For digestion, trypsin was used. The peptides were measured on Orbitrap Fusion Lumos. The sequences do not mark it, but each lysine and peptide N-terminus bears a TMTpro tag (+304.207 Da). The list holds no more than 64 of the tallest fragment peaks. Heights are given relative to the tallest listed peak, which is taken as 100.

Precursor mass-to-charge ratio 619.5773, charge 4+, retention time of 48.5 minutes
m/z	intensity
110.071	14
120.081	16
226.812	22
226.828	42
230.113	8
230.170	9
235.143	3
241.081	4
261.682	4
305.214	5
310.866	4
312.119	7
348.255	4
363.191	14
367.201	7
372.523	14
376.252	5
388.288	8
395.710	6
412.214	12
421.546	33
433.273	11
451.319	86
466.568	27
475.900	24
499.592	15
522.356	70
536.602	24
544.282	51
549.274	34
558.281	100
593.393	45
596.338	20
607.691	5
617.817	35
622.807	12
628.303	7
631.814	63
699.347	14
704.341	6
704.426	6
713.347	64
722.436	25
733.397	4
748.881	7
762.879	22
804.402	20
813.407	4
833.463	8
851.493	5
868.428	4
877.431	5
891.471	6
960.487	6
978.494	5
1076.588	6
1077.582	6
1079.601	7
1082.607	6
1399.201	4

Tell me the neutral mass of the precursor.
2474.280 Da, where the mass equals 4 times (m/z − 1.00728).

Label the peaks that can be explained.
y1	451.319
y2	522.356
y2++	261.682
y3	593.393
y4	722.436
b3	596.338
b4	733.397
b4++	367.201
b5++	395.710
b6	891.471
b7	978.494
b8++	558.281
b8+++	372.523
b9++	631.814
b9+++	421.546
b10++	713.347
b10+++	475.900
b11++	762.879
b12++	813.407
b13++	877.431
b14+++	628.303
y4-H2O	704.426
y5-NH3	833.463
b7-H2O	960.487
b8-H2O++	549.274
b9-H2O++	622.807
b10-H2O++	704.341
b12-H2O++	804.402
b13-H2O++	868.428
int TQ	230.113
imm H	110.071
imm F	120.081
cleaved tag	305.214

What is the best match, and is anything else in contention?
YGAHGTSHFYVTQEAAK - 0.99

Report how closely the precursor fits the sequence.
Since the calculated m/z is 619.5783, the error works out to -1.6 ppm.

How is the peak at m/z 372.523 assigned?
The ion observed at m/z 372.523 is b8+++. It represents the first 8 residues (YGAHGTSH), charge 3+.

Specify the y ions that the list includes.
y1, y2, y3 and y4.

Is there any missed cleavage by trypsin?
Zero missed sites.